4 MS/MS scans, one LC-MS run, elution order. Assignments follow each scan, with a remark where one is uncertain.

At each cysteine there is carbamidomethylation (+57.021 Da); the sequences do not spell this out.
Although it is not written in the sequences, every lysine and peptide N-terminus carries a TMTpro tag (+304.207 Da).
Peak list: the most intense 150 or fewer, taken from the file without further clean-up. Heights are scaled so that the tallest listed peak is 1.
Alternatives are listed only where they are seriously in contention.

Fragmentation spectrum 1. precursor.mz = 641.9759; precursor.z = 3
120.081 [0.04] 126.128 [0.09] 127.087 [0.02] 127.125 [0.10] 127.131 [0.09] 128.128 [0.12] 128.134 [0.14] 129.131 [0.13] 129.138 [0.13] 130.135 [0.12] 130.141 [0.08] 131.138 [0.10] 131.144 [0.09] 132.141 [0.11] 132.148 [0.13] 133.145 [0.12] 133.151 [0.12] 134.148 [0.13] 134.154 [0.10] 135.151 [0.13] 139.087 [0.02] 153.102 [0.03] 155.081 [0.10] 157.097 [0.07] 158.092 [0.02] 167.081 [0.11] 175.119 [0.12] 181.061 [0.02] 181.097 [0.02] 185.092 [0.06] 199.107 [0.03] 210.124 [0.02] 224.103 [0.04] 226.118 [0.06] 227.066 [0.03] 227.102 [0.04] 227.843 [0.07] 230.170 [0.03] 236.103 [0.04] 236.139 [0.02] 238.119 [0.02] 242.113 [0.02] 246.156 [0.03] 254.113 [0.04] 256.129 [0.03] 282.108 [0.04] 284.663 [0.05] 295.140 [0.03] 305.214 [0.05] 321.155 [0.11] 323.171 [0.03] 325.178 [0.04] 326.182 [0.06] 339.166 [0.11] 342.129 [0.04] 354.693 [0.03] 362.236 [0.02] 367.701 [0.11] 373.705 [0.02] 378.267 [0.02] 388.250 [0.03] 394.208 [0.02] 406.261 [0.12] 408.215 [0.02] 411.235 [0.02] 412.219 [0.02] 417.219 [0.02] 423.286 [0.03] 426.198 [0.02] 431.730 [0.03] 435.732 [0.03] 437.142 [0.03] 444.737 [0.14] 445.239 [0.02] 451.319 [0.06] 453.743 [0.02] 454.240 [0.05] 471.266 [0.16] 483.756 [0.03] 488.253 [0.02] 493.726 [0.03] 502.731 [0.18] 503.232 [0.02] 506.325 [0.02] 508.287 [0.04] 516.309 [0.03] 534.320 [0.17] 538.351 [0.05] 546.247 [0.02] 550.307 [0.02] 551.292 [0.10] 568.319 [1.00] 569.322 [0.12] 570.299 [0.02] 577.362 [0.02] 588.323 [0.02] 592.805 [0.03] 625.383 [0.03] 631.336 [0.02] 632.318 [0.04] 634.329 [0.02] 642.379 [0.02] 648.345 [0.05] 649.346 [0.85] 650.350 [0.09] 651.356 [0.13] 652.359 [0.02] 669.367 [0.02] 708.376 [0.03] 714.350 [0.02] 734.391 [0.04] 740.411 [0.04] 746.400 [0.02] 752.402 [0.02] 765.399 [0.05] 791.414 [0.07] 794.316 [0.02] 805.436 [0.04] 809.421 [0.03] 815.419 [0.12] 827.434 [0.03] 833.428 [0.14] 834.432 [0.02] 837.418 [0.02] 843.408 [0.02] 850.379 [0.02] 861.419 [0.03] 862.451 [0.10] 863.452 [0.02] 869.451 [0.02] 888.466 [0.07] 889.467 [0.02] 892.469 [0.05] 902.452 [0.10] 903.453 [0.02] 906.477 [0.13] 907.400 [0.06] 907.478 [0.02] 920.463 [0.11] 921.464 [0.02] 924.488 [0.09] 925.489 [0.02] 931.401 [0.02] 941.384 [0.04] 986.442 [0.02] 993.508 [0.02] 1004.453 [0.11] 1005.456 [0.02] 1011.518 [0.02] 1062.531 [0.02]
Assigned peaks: 126.13 = reporter; 127.09 = int. PG-CO; 127.13 = reporter; 127.13 = reporter; 128.13 = reporter; 128.13 = reporter; 129.13 = reporter; 129.14 = reporter; 130.14 = reporter; 130.14 = reporter; 131.14 = reporter; 131.14 = reporter; 132.14 = reporter; 132.15 = reporter; 133.15 = reporter; 133.15 = reporter; 134.15 = reporter; 134.15 = reporter; 135.15 = reporter; 155.08 = int. PG; 157.10 = int. PS-CO; 158.09 = y1-NH3; 167.08 = int. PS-H2O; 175.12 = y1; 185.09 = int. PS; 224.10 = int. SPG-H2O; 226.12 = int. PQ; 236.14 = y4(2+); 238.12 = int. PGT-H2O; 242.11 = int. SPG; 246.16 = y2; 256.13 = int. PGT; 284.66 = y5(2+); 305.21 = cleaved tag; 323.17 = int. PPQ; 326.18 = y6-H3PO4(2+); 378.27 = a1; 394.21 = int. PPQA; 406.26 = b1; 426.20 = int. PSSPG; 437.14 = int. PGTT(+79.97); 453.74 = y9-H3PO4(2+); 454.24 = y4-NH3; 471.27 = y4; 493.73 = y9-H2O(2+); 502.73 = y9(2+); 503.23 = y9(2+) M+1; 506.33 = a2; 516.31 = b2-H2O; 534.32 = b2; 546.25 = y10(2+); 551.29 = y5-NH3; 568.32 = y5; 569.32 = y5 M+1; 631.34 = b3-H2O; 632.32 = b3-NH3; 649.35 = b3; 650.35 = b3 M+1; 651.36 = y6-H3PO4; 652.36 = y6-H3PO4 M+1; 746.40 = b4; 752.40 = y7-H3PO4; 805.44 = a5; 809.42 = y8-H3PO4; 815.42 = b5-H2O; 833.43 = b5; 834.43 = b5 M+1; 850.38 = y7; 892.47 = a6; 902.45 = b6-H2O; 903.45 = b6-H2O M+1; 906.48 = y9-H3PO4; 907.40 = y8; 907.48 = y9-H3PO4 M+1; 920.46 = b6; 921.46 = b6 M+1; 986.44 = y9-H2O; 993.51 = y10-H3PO4; 1004.45 = y9; 1005.46 = y9 M+1
Rank 1: TQDPSSPGTT(+79.97)PPQAR
Confidence: 98%

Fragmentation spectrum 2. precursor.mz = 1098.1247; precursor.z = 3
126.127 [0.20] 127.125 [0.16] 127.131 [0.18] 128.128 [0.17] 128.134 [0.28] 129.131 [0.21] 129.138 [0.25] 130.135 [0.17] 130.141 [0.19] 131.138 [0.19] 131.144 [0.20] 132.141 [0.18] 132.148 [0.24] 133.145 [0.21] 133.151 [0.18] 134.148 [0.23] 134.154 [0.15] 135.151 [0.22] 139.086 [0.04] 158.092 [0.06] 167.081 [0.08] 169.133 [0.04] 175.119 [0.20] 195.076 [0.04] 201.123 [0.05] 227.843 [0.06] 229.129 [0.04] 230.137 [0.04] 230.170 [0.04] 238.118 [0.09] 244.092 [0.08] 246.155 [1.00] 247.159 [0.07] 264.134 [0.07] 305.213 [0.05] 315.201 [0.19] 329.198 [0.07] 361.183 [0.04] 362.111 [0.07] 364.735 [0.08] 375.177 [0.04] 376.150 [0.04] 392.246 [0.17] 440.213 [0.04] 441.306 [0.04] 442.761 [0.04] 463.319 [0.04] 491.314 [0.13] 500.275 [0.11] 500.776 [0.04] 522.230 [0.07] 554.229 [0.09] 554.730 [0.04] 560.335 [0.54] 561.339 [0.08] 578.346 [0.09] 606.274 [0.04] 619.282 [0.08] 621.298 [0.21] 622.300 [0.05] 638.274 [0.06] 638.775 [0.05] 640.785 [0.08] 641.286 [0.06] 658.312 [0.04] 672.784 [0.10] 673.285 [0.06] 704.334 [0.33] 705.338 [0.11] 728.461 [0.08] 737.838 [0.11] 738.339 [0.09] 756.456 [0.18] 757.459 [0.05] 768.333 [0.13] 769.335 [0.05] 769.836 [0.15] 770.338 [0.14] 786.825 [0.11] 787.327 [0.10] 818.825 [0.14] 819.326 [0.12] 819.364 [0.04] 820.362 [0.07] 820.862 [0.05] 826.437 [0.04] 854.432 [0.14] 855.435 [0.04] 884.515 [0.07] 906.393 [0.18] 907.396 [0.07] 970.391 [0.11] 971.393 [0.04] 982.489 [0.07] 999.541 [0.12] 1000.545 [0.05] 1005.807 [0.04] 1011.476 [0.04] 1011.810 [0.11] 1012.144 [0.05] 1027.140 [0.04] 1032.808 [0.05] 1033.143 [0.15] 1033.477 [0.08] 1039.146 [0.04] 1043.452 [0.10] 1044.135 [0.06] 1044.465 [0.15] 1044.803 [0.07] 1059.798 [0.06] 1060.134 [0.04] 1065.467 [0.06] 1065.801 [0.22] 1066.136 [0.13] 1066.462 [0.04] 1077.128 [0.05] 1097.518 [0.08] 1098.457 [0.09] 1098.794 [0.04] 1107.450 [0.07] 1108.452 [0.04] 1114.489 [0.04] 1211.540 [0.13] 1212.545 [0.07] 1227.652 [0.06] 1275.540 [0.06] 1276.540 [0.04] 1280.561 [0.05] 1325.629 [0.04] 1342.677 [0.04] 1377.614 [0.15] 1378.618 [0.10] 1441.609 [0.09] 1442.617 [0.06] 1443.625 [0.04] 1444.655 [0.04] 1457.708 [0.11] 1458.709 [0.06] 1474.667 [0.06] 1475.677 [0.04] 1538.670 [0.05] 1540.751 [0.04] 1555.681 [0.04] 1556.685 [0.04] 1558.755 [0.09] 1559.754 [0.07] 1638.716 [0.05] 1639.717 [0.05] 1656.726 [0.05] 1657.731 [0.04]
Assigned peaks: 126.13 = reporter; 127.13 = reporter; 127.13 = reporter; 128.13 = reporter; 128.13 = reporter; 129.13 = reporter; 129.14 = reporter; 130.14 = reporter; 130.14 = reporter; 131.14 = reporter; 131.14 = reporter; 132.14 = reporter; 132.15 = reporter; 133.15 = reporter; 133.15 = reporter; 134.15 = reporter; 134.15 = reporter; 135.15 = reporter; 158.09 = y1-NH3; 175.12 = y1; 229.13 = y2-NH3; 244.09 = int. QD; 246.16 = y2; 247.16 = y2 M+1; 305.21 = cleaved tag; 361.18 = y3; 362.11 = int. PPS(+79.97); 376.15 = int. PYD; 392.25 = b1; 440.21 = int. PVQD; 463.32 = a2; 491.31 = b2; 522.23 = y9-CH4SO(2+); 554.23 = y9(2+); 554.73 = y9(2+) M+1; 560.34 = b3-H3PO4; 561.34 = b3-H3PO4 M+1; 606.27 = y11-CH4SO(2+); 621.30 = y5; 622.30 = y5 M+1; 638.27 = y11(2+); 638.78 = y11(2+) M+1; 658.31 = b3; 672.78 = y12-H3PO4(2+); 673.29 = y12-H3PO4(2+) M+1; 704.33 = y6-CH4SO; 705.34 = y6-CH4SO M+1; 756.46 = b5-H3PO4; 757.46 = b5-H3PO4 M+1; 768.33 = y6; 769.34 = y6 M+1; 769.84 = y14-H3PO4(2+); 770.34 = y14-H3PO4(2+) M+1; 786.83 = y14-CH4SO(2+); 787.33 = y14-CH4SO(2+) M+1; 818.83 = y14(2+); 819.33 = y14(2+) M+1; 819.36 = y7-CH4SO; 820.36 = y15-H3PO4(2+); 820.86 = y15-H3PO4(2+) M+1; 826.44 = a5; 854.43 = b5; 855.44 = b5 M+1; 884.52 = b6-H3PO4; 906.39 = y8-CH4SO; 907.40 = y8-CH4SO M+1; 970.39 = y8; 971.39 = y8 M+1; 982.49 = b6; 999.54 = b7-H3PO4; 1000.55 = b7-H3PO4 M+1; 1043.45 = y9-CH4SO; 1065.47 = precursor-H3PO4(3+); 1107.45 = y9; 1108.45 = y9 M+1; 1114.49 = y10-CH4SO; 1211.54 = y11-CH4SO; 1212.55 = y11-CH4SO M+1; 1227.65 = b9-H3PO4; 1275.54 = y11; 1276.54 = y11 M+1; 1325.63 = b9; 1342.68 = b10-H3PO4; 1441.61 = y13-H3PO4; 1442.62 = y13-H3PO4 M+1; 1443.63 = y13-H3PO4 M+2; 1457.71 = b11-H3PO4; 1458.71 = b11-H3PO4 M+1; 1555.68 = b11; 1556.69 = b11 M+1; 1558.76 = b12-H3PO4; 1559.75 = b12-H3PO4 M+1; 1638.72 = b12-H2O; 1639.72 = b12-H2O M+1; 1656.73 = b12; 1657.73 = b12 M+1
Rank 1: SVS(+79.97)PVQDLDDDTPPS(+79.97)PAHSDM(+15.99)PYDAR
Confidence: 99%

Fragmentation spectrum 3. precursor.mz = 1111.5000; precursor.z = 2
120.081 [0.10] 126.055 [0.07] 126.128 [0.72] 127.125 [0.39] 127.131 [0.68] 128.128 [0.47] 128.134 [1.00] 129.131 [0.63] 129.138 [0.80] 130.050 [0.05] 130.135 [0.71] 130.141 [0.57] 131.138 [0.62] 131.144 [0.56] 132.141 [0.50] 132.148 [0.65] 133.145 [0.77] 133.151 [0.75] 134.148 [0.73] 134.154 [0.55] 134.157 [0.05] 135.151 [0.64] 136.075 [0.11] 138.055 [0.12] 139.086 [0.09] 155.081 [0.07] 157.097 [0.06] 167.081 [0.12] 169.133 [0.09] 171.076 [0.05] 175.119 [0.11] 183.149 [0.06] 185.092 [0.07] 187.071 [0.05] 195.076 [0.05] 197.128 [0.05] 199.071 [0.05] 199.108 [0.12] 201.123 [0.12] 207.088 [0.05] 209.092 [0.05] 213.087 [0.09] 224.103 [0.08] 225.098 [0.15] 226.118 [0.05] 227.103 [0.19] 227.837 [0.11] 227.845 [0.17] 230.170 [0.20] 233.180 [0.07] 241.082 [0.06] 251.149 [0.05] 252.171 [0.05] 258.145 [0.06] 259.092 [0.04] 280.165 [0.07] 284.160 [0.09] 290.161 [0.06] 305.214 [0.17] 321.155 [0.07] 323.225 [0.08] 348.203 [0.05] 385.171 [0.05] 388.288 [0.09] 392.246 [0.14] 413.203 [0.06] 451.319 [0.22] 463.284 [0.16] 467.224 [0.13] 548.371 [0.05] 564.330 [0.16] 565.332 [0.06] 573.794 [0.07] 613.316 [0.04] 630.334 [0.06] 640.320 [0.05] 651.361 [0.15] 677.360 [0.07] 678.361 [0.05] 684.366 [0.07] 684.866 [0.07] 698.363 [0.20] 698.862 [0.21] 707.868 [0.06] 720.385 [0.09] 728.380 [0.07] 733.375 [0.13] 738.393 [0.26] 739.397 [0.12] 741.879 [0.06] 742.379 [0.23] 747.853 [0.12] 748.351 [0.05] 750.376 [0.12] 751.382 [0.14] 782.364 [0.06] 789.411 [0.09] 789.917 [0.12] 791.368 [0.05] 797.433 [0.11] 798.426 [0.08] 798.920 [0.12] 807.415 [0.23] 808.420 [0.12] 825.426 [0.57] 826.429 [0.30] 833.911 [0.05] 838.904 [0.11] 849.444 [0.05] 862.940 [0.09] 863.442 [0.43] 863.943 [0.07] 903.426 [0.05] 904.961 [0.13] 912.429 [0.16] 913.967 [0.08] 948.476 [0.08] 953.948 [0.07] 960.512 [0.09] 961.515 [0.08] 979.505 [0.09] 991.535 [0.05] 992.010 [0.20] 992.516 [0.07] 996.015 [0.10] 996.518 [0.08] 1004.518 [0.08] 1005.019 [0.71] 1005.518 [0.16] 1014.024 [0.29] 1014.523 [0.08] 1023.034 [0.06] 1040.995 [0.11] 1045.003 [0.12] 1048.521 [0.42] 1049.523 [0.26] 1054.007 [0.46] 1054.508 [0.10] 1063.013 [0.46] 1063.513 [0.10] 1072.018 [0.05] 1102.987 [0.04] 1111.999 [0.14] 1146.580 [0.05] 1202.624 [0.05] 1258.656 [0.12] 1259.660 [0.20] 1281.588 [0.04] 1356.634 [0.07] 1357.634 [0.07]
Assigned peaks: 126.13 = reporter; 127.13 = reporter; 127.13 = reporter; 128.13 = reporter; 128.13 = reporter; 129.13 = reporter; 129.14 = reporter; 130.14 = reporter; 130.14 = reporter; 131.14 = reporter; 131.14 = reporter; 132.14 = reporter; 132.15 = reporter; 133.15 = reporter; 133.15 = reporter; 134.15 = reporter; 134.15 = reporter; 134.16 = reporter; 135.15 = reporter; 201.12 = y2-H3PO4; 305.21 = cleaved tag; 348.20 = int. PLH; 392.25 = b1; 463.28 = b2; 467.22 = int. HSLE; 564.33 = b3; 565.33 = b3 M+1; 651.36 = b4; 677.36 = int. PLHSLE; 678.36 = int. PLHSLE M+1; 698.36 = b12-H3PO4(2+); 698.86 = b12-H3PO4(2+) M+1; 720.39 = b5-H2O; 738.39 = b5; 739.40 = b5 M+1; 741.88 = b13-H3PO4(2+); 797.43 = a6; 798.43 = b14-H3PO4(2+); 807.42 = b6-H2O; 808.42 = b6-H2O M+1; 825.43 = b6; 826.43 = b6 M+1; 862.94 = b15-H3PO4(2+); 979.51 = b8; 1048.52 = b9-H3PO4; 1049.52 = b9-H3PO4 M+1; 1102.99 = precursor-NH3(2+); 1258.66 = b11-H3PO4; 1356.63 = b11; 1357.63 = b11 M+1
Rank 1: SATSSSPGS(+79.97)PLHSLETS(+79.97)L
Confidence: 80%
Next best: SATSSSPGS(+79.97)PLHSLET(+79.97)SL 20%
The site of the modification is ambiguous.

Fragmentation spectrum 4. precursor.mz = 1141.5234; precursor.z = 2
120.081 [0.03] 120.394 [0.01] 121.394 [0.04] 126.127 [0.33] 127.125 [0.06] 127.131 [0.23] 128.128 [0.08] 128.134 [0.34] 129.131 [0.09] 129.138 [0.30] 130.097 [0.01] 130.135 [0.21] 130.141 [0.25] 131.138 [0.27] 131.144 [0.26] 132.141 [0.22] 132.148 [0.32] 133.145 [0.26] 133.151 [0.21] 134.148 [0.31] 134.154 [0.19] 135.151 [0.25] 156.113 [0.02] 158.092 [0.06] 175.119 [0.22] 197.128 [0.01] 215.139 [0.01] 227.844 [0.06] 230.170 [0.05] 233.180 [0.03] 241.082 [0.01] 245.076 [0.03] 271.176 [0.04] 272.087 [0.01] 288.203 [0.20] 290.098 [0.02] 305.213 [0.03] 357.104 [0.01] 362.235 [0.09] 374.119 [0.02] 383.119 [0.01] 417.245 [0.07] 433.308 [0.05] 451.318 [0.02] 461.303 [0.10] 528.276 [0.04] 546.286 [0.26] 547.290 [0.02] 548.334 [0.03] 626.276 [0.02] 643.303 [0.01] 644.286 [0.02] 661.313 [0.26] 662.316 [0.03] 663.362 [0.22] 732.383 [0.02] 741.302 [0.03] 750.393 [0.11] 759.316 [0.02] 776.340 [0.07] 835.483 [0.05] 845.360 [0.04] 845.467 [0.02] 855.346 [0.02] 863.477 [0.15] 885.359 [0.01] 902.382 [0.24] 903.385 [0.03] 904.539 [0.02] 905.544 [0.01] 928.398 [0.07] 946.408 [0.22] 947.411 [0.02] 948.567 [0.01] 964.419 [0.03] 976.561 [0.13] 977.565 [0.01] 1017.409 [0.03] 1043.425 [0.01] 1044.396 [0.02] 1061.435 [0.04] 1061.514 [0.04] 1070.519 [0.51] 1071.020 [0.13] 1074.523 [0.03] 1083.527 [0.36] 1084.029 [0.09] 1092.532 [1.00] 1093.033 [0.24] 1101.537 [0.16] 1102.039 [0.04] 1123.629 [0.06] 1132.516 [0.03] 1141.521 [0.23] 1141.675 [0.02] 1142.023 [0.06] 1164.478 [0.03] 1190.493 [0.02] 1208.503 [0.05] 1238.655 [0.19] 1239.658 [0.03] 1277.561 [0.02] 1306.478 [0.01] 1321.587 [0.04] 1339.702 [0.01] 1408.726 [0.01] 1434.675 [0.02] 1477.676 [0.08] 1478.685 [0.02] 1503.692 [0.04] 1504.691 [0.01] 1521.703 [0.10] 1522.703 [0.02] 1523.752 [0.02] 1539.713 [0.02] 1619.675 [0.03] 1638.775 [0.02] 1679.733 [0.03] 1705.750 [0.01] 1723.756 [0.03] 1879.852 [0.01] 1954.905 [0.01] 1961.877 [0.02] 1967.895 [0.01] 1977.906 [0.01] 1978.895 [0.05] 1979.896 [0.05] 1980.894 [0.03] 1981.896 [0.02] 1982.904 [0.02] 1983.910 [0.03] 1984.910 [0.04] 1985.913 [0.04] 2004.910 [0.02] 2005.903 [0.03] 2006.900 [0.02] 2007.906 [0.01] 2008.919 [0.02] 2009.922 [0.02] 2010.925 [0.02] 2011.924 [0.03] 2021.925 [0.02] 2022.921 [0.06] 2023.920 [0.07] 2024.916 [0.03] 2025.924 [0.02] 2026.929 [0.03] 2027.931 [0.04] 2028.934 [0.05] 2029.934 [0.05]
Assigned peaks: 120.08 = Imm-F; 126.13 = reporter; 127.13 = reporter; 127.13 = reporter; 128.13 = reporter; 128.13 = reporter; 129.13 = reporter; 129.14 = reporter; 130.14 = reporter; 130.14 = reporter; 131.14 = reporter; 131.14 = reporter; 132.14 = reporter; 132.15 = reporter; 133.15 = reporter; 133.15 = reporter; 134.15 = reporter; 134.15 = reporter; 135.15 = reporter; 158.09 = y1-NH3; 175.12 = y1; 245.08 = int. DE; 271.18 = y2-NH3; 272.09 = int. SDS-H2O; 288.20 = y2; 290.10 = int. SDS; 305.21 = cleaved tag; 362.24 = b1; 374.12 = int. DEE; 417.25 = y3; 433.31 = a2; 461.30 = b2; 528.28 = y4-H2O; 546.29 = y4; 547.29 = y4 M+1; 548.33 = b3; 643.30 = y5-H2O; 644.29 = y5-NH3; 661.31 = y5; 662.32 = y5 M+1; 663.36 = b4; 732.38 = b5-H2O; 750.39 = b5; 759.32 = y6-NH3; 776.34 = y6; 835.48 = a6; 845.36 = y7-H3PO4; 845.47 = b6-H2O; 863.48 = b6; 946.41 = y8-H3PO4; 947.41 = y8-H3PO4 M+1; 948.57 = a7; 976.56 = b7; 977.57 = b7 M+1; 1061.44 = y9-H3PO4; 1092.53 = precursor-H3PO4(2+); 1093.03 = precursor-H3PO4(2+) M+1; 1123.63 = b8; 1132.52 = precursor-H2O(2+); 1141.52 = precursor(2+); 1142.02 = precursor(2+) M+1; 1208.50 = y10-H3PO4; 1238.66 = b9; 1239.66 = b9 M+1; 1306.48 = y10; 1321.59 = y11-H3PO4; 1339.70 = b10; 1408.73 = b11-H3PO4; 1434.68 = y12-H3PO4; 1521.70 = y13-H3PO4; 1522.70 = y13-H3PO4 M+1; 1523.75 = b12-H3PO4; 1619.68 = y13; 1638.78 = b13-H3PO4; 1723.76 = y15-H3PO4
Rank 1: GVSDSLLFDTS(+79.97)DDEELR
Confidence: 99%

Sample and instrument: The sample under study is from Homo sapiens. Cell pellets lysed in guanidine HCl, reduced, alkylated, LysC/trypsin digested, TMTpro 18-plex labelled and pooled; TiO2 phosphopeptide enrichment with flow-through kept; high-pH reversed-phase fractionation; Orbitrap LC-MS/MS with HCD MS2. Recorded for this sample: method: TMTpro 18-plex, Orbitrap HCD MS2. The proteins had been digested by trypsin. Fragment ions were generated by HCD.